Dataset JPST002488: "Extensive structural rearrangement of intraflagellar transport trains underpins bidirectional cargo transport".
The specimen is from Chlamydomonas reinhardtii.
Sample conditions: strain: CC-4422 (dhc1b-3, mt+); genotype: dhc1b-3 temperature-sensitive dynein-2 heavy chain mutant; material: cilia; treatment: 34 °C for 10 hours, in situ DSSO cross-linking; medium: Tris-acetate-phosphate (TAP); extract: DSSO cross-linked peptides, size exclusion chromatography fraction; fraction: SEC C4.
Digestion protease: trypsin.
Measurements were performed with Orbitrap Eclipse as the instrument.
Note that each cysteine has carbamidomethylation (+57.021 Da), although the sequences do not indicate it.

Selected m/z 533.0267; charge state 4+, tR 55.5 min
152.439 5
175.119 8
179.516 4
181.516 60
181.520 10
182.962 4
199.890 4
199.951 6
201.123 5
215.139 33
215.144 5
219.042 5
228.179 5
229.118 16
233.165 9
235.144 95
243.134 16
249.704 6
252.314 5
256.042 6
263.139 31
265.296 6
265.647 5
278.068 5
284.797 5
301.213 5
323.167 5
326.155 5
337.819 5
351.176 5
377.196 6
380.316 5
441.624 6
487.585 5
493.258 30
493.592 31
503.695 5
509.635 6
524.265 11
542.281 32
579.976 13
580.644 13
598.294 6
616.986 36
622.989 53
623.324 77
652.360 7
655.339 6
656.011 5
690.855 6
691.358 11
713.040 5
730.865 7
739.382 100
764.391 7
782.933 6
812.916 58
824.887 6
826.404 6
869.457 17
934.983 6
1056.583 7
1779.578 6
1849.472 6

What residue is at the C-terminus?
R, arginine.

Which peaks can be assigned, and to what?
m/z 235.14: a_2
m/z 623.32: y_16+++ iso1
m/z 812.92: y_14++
m/z 622.99: y_16+++
m/z 215.14: internal-EI-CO
m/z 542.28: y_14+++
m/z 263.14: b_2
m/z 493.59: y_13+++ iso1
m/z 493.26: y_13+++
m/z 869.46: y_15++
m/z 229.12: internal-VE
m/z 243.13: internal-EI
m/z 579.98: y_15+++
m/z 524.27: y_4
m/z 175.12: y_1
m/z 652.36: y_5
m/z 690.86: y_12++
m/z 655.34: y_11++
m/z 377.20: y_3
m/z 598.29: internal-PATRGD
m/z 656.01: y_17+++
m/z 201.12: internal-VE-CO

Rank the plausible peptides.
YVEIFPATRGDLDKFMAR
Match confidence: firm, 99%

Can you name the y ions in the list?
y1, y3, y4, y5, y11, y12, y13, y14, y15, y16 and y17.